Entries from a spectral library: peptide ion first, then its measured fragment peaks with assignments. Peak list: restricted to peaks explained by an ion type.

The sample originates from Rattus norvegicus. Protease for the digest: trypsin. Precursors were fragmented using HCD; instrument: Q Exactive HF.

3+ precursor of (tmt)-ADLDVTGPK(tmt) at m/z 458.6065
pk 141.066 3 internal-TG-H2O
pk 155.082 4 internal-GP
pk 159.077 3 internal-TG
pk 173.129 2 internal-VT-CO
pk 183.113 4 internal-VT-H2O
pk 201.124 3 internal-VT
pk 230.171 39 cleaved tag
pk 237.168 28 y2^2
pk 265.678 4 y3^2
pk 273.212 3 a1
pk 301.209 5 b1
pk 376.276 68 y1
pk 416.233 16 b2
pk 473.329 47 y2
pk 529.321 11 b3
pk 530.351 27 y3
pk 631.397 10 y4
pk 644.347 100 b4
pk 743.418 14 b5
Probability: 0.99